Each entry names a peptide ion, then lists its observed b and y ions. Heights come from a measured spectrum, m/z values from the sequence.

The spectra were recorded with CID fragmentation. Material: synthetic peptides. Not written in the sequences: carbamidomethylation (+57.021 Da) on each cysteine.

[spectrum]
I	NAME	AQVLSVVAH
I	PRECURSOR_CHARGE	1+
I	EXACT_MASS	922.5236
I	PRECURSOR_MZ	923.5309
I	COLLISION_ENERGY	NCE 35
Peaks
#1 Ion at 299.1714, int. 17 <b3>
#2 Ion at 326.1823, int. 50 <y3>
#3 Ion at 412.2554, int. 21 <b4>
#4 Ion at 425.2507, int. 29 <y4>
#5 Ion at 499.2875, int. 14 <b5>
#6 Ion at 512.2827, int. 47 <y5>
#7 Ion at 598.3559, int. 64 <b6>
#8 Ion at 625.3668, int. 33 <y6>
#9 Ion at 697.4243, int. 79 <b7>
#10 Ion at 724.4352, int. 31 <y7>
#11 Ion at 768.4614, int. 100 <b8>
#12 Ion at 852.4938, int. 1 <y8>

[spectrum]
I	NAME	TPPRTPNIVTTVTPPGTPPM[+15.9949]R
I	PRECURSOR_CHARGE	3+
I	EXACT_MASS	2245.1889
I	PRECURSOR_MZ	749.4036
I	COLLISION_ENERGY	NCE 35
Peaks
#1 Ion at 277.1583, int. 1 <b5++>
#2 Ion at 296.1605, int. 1 <b3>
#3 Ion at 309.1574, int. 1 <y5++>
#4 Ion at 322.1544, int. 1 <y2>
#5 Ion at 386.1945, int. 4 <y7++>
#6 Ion at 419.2071, int. 3 <y3>
#7 Ion at 434.7209, int. 49 <y8++>
#8 Ion at 452.2616, int. 3 <b4>
#9 Ion at 485.2448, int. 16 <y9++>
#10 Ion at 488.7823, int. 5 <b9++>
#11 Ion at 516.2599, int. 13 <y4>
#12 Ion at 539.3062, int. 5 <b10++>
#13 Ion at 553.3093, int. 4 <b5>
#14 Ion at 585.3028, int. 5 <y11++>
#15 Ion at 589.8300, int. 8 <b11++>
#16 Ion at 617.3076, int. 7 <y5>
#17 Ion at 635.8267, int. 6 <y12++>
#18 Ion at 639.3643, int. 40 <b12++>
#19 Ion at 650.3621, int. 4 <b6>
#20 Ion at 674.3290, int. 8 <y6>
#21 Ion at 685.3608, int. 11 <y13++>
#22 Ion at 689.8881, int. 100 <b13++>
#23 Ion at 738.4145, int. 11 <b14++>
#24 Ion at 764.4050, int. 2 <b7>
#25 Ion at 771.3818, int. 11 <y7>
#26 Ion at 786.9409, int. 4 <b15++>
#27 Ion at 815.4516, int. 3 <b16++>
#28 Ion at 847.4507, int. 2 <y16++>
#29 Ion at 865.9754, int. 20 <b17++>
#30 Ion at 868.4346, int. 82 <y8>
#31 Ion at 877.4890, int. 5 <b8>
#32 Ion at 914.5018, int. 3 <b18++>
#33 Ion at 963.0282, int. 3 <b19++>
#34 Ion at 969.4822, int. 47 <y9>
#35 Ion at 976.0251, int. 2 <y18++>
#36 Ion at 976.5574, int. 8 <b9>
#37 Ion at 1024.5515, int. 3 <y19++>
#38 Ion at 1036.5459, int. 4 <b20++>
#39 Ion at 1068.5507, int. 4 <y10>
#40 Ion at 1077.6051, int. 3 <b10>
#41 Ion at 1169.5983, int. 4 <y11>
#42 Ion at 1178.6528, int. 2 <b11>
#43 Ion at 1270.6460, int. 1 <y12>
#44 Ion at 1277.7212, int. 6 <b12>
#45 Ion at 1369.7144, int. 1 <y13>
#46 Ion at 1378.7689, int. 12 <b13>
#47 Ion at 1475.8217, int. 1 <b14>

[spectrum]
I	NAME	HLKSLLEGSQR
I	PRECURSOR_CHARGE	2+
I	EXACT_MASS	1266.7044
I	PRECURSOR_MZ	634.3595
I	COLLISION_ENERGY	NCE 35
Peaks
#1 Ion at 251.1503, int. 48 <b2>
#2 Ion at 288.6404, int. 1 <y5++>
#3 Ion at 290.1843, int. 1 <b5++>
#4 Ion at 303.1775, int. 1 <y2>
#5 Ion at 345.1825, int. 1 <y6++>
#6 Ion at 379.2452, int. 7 <b3>
#7 Ion at 390.2096, int. 2 <y3>
#8 Ion at 411.2476, int. 1 <b7++>
#9 Ion at 445.2405, int. 1 <y8++>
#10 Ion at 447.2310, int. 24 <y4>
#11 Ion at 466.2773, int. 2 <b4>
#12 Ion at 483.2744, int. 2 <b9++>
#13 Ion at 509.2880, int. 13 <y9++>
#14 Ion at 547.3036, int. 6 <b10++>
#15 Ion at 565.8300, int. 26 <y10++>
#16 Ion at 576.2736, int. 20 <y5>
#17 Ion at 579.3613, int. 9 <b5>
#18 Ion at 689.3577, int. 19 <y6>
#19 Ion at 692.4454, int. 9 <b6>
#20 Ion at 802.4418, int. 16 <y7>
#21 Ion at 821.4880, int. 14 <b7>
#22 Ion at 878.5094, int. 3 <b8>
#23 Ion at 889.4738, int. 65 <y8>
#24 Ion at 965.5414, int. 2 <b9>
#25 Ion at 1017.5687, int. 100 <y9>
#26 Ion at 1093.6000, int. 4 <b10>
#27 Ion at 1130.6528, int. 7 <y10>

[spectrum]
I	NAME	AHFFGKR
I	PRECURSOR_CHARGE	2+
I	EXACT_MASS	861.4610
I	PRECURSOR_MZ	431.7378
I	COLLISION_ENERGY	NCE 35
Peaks
#1 Ion at 175.1190, int. 9 <y1>
#2 Ion at 209.1033, int. 52 <b2>
#3 Ion at 252.1237, int. 1 <b4++>
#4 Ion at 254.1555, int. 1 <y4++>
#5 Ion at 303.2139, int. 1 <y2>
#6 Ion at 327.6897, int. 1 <y5++>
#7 Ion at 356.1717, int. 23 <b3>
#8 Ion at 360.2354, int. 8 <y3>
#9 Ion at 396.2192, int. 35 <y6++>
#10 Ion at 503.2401, int. 4 <b4>
#11 Ion at 507.3038, int. 30 <y4>
#12 Ion at 560.2616, int. 2 <b5>
#13 Ion at 654.3722, int. 100 <y5>
#14 Ion at 688.3566, int. 7 <b6>
#15 Ion at 791.4311, int. 1 <y6>

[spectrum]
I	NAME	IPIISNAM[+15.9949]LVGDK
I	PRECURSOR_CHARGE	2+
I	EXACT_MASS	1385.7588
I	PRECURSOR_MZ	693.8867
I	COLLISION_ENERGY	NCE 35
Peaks
#1 Ion at 211.1441, int. 7 <b2>
#2 Ion at 262.1397, int. 3 <y2>
#3 Ion at 319.1612, int. 10 <y3>
#4 Ion at 324.2282, int. 18 <b3>
#5 Ion at 375.1967, int. 3 <y7++>
#6 Ion at 418.2296, int. 6 <y4>
#7 Ion at 432.2182, int. 3 <y8++>
#8 Ion at 437.3122, int. 12 <b4>
#9 Ion at 524.3442, int. 9 <b5>
#10 Ion at 531.3137, int. 5 <y5>
#11 Ion at 532.2762, int. 10 <y10++>
#12 Ion at 637.3447, int. 100 <y12++>
#13 Ion at 638.3872, int. 9 <b6>
#14 Ion at 678.3491, int. 15 <y6>
#15 Ion at 709.4243, int. 4 <b7>
#16 Ion at 749.3862, int. 10 <y7>
#17 Ion at 856.4597, int. 4 <b8>
#18 Ion at 863.4291, int. 29 <y8>
#19 Ion at 950.4612, int. 51 <y9>
#20 Ion at 969.5438, int. 4 <b9>
#21 Ion at 1063.5452, int. 31 <y10>
#22 Ion at 1068.6122, int. 9 <b10>
#23 Ion at 1125.6337, int. 7 <b11>
#24 Ion at 1176.6293, int. 14 <y11>
#25 Ion at 1240.6606, int. 7 <b12>
#26 Ion at 1273.6820, int. 2 <y12>

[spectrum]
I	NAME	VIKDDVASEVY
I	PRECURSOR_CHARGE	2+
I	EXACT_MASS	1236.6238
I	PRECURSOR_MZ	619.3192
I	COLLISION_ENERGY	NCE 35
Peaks
#1 Ion at 182.0812, int. 9 <y1>
#2 Ion at 213.1598, int. 5 <b2>
#3 Ion at 281.1496, int. 17 <y2>
#4 Ion at 286.1579, int. 1 <b5++>
#5 Ion at 341.2547, int. 4 <b3>
#6 Ion at 371.2107, int. 1 <b7++>
#7 Ion at 410.1922, int. 4 <y3>
#8 Ion at 414.7267, int. 1 <b8++>
#9 Ion at 456.2816, int. 3 <b4>
#10 Ion at 479.2480, int. 48 <b9++>
#11 Ion at 497.2242, int. 12 <y4>
#12 Ion at 513.2429, int. 1 <y9++>
#13 Ion at 528.7822, int. 100 <b10++>
#14 Ion at 568.2613, int. 16 <y5>
#15 Ion at 569.7850, int. 3 <y10++>
#16 Ion at 571.3086, int. 5 <b5>
#17 Ion at 667.3297, int. 2 <y6>
#18 Ion at 670.3770, int. 27 <b6>
#19 Ion at 741.4141, int. 25 <b7>
#20 Ion at 782.3567, int. 1 <y7>
#21 Ion at 828.4462, int. 14 <b8>
#22 Ion at 897.3836, int. 5 <y8>
#23 Ion at 957.4888, int. 66 <b9>
#24 Ion at 1025.4786, int. 23 <y9>
#25 Ion at 1056.5571, int. 57 <b10>
#26 Ion at 1138.5626, int. 1 <y10>

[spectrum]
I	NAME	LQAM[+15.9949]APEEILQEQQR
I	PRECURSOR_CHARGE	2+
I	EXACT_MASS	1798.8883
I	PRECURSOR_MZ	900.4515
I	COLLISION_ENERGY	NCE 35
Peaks
#1 Ion at 303.1775, int. 3 <y2>
#2 Ion at 313.1870, int. 3 <b3>
#3 Ion at 431.2361, int. 14 <y3>
#4 Ion at 457.7563, int. 1 <y7++>
#5 Ion at 460.2224, int. 6 <b4>
#6 Ion at 522.2776, int. 1 <y8++>
#7 Ion at 531.2595, int. 16 <b5>
#8 Ion at 560.2787, int. 30 <y4>
#9 Ion at 586.7990, int. 1 <y9++>
#10 Ion at 628.3123, int. 1 <b6>
#11 Ion at 635.3253, int. 4 <y10++>
#12 Ion at 670.8439, int. 6 <y11++>
#13 Ion at 688.3373, int. 38 <y5>
#14 Ion at 744.3616, int. 5 <y12++>
#15 Ion at 757.3549, int. 4 <b7>
#16 Ion at 779.8801, int. 37 <y13++>
#17 Ion at 801.4213, int. 42 <y6>
#18 Ion at 843.9094, int. 2 <y14++>
#19 Ion at 886.3975, int. 5 <b8>
#20 Ion at 914.5054, int. 13 <y7>
#21 Ion at 999.4816, int. 21 <b9>
#22 Ion at 1043.5480, int. 10 <y8>
#23 Ion at 1112.5657, int. 20 <b10>
#24 Ion at 1172.5906, int. 3 <y9>
#25 Ion at 1240.6241, int. 15 <b11>
#26 Ion at 1269.6433, int. 100 <y10>
#27 Ion at 1340.6804, int. 28 <y11>
#28 Ion at 1369.6667, int. 10 <b12>
#29 Ion at 1487.7158, int. 7 <y12>
#30 Ion at 1497.7253, int. 6 <b13>
#31 Ion at 1558.7529, int. 11 <y13>
#32 Ion at 1625.7839, int. 4 <b14>

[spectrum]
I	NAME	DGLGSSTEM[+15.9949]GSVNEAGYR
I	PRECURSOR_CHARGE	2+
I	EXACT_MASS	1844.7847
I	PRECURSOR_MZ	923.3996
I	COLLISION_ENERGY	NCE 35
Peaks
#1 Ion at 286.1397, int. 1 <b3>
#2 Ion at 338.1823, int. 9 <y2>
#3 Ion at 343.1612, int. 4 <b4>
#4 Ion at 395.2037, int. 48 <y3>
#5 Ion at 430.1932, int. 6 <b5>
#6 Ion at 466.2408, int. 46 <y4>
#7 Ion at 476.7278, int. 1 <y9++>
#8 Ion at 517.2253, int. 3 <b6>
#9 Ion at 550.2455, int. 1 <y10++>
#10 Ion at 595.2834, int. 28 <y5>
#11 Ion at 618.2729, int. 4 <b7>
#12 Ion at 665.2906, int. 2 <y12++>
#13 Ion at 708.8066, int. 4 <y13++>
#14 Ion at 709.3264, int. 100 <y6>
#15 Ion at 747.3156, int. 14 <b8>
#16 Ion at 752.3226, int. 15 <y14++>
#17 Ion at 780.8334, int. 71 <y15++>
#18 Ion at 808.3948, int. 35 <y7>
#19 Ion at 837.3754, int. 27 <y16++>
#20 Ion at 865.8862, int. 21 <y17++>
#21 Ion at 894.3510, int. 20 <b9>
#22 Ion at 895.4268, int. 33 <y8>
#23 Ion at 951.3724, int. 6 <b10>
#24 Ion at 952.4483, int. 87 <y9>
#25 Ion at 1038.4044, int. 13 <b11>
#26 Ion at 1099.4836, int. 72 <y10>
#27 Ion at 1137.4729, int. 17 <b12>
#28 Ion at 1228.5262, int. 41 <y11>
#29 Ion at 1251.5157, int. 11 <b13>
#30 Ion at 1329.5740, int. 34 <y12>
#31 Ion at 1380.5583, int. 30 <b14>
#32 Ion at 1416.6060, int. 31 <y13>
#33 Ion at 1451.5955, int. 26 <b15>
#34 Ion at 1503.6381, int. 7 <y14>
#35 Ion at 1508.6169, int. 3 <b16>
#36 Ion at 1560.6594, int. 5 <y15>
#37 Ion at 1671.6803, int. 10 <b17>
#38 Ion at 1673.7435, int. 1 <y16>

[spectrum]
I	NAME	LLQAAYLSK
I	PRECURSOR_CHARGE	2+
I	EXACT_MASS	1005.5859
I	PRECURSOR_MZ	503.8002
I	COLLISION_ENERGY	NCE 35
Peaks
#1 Ion at 147.1128, int. 1 <y1>
#2 Ion at 227.1754, int. 29 <b2>
#3 Ion at 234.1448, int. 5 <y2>
#4 Ion at 291.1683, int. 1 <y5++>
#5 Ion at 326.6869, int. 1 <y6++>
#6 Ion at 347.2289, int. 7 <y3>
#7 Ion at 355.2340, int. 16 <b3>
#8 Ion at 390.7162, int. 34 <y7++>
#9 Ion at 426.2711, int. 7 <b4>
#10 Ion at 447.2582, int. 6 <y8++>
#11 Ion at 497.3082, int. 1 <b5>
#12 Ion at 510.2922, int. 9 <y4>
#13 Ion at 581.3293, int. 16 <y5>
#14 Ion at 652.3665, int. 49 <y6>
#15 Ion at 660.3715, int. 3 <b6>
#16 Ion at 773.4556, int. 5 <b7>
#17 Ion at 780.4250, int. 100 <y7>
#18 Ion at 860.4876, int. 2 <b8>
#19 Ion at 893.5091, int. 3 <y8>

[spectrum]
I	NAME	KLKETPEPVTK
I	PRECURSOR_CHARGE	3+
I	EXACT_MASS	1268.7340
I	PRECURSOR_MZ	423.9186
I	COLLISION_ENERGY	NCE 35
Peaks
#1 Ion at 147.1128, int. 6 <y1>
#2 Ion at 185.6443, int. 1 <b3++>
#3 Ion at 222.6445, int. 16 <y4++>
#4 Ion at 242.1863, int. 5 <b2>
#5 Ion at 248.1605, int. 8 <y2>
#6 Ion at 250.1656, int. 1 <b4++>
#7 Ion at 287.1658, int. 4 <y5++>
#8 Ion at 300.6894, int. 9 <b5++>
#9 Ion at 335.6921, int. 69 <y6++>
#10 Ion at 347.2289, int. 3 <y3>
#11 Ion at 349.2158, int. 4 <b6++>
#12 Ion at 370.2813, int. 3 <b3>
#13 Ion at 386.2160, int. 8 <y7++>
#14 Ion at 413.7371, int. 44 <b7++>
#15 Ion at 444.2816, int. 67 <y4>
#16 Ion at 462.2635, int. 2 <b8++>
#17 Ion at 499.3239, int. 1 <b4>
#18 Ion at 511.7977, int. 5 <b9++>
#19 Ion at 514.7848, int. 6 <y9++>
#20 Ion at 562.3215, int. 18 <b10++>
#21 Ion at 571.3268, int. 100 <y10++>
#22 Ion at 573.3243, int. 6 <y5>
#23 Ion at 600.3715, int. 10 <b5>
#24 Ion at 670.3770, int. 27 <y6>
#25 Ion at 697.4243, int. 1 <b6>
#26 Ion at 771.4247, int. 2 <y7>
#27 Ion at 826.4669, int. 4 <b7>
#28 Ion at 900.4673, int. 3 <y8>
#29 Ion at 923.5197, int. 1 <b8>
#30 Ion at 1022.5881, int. 1 <b9>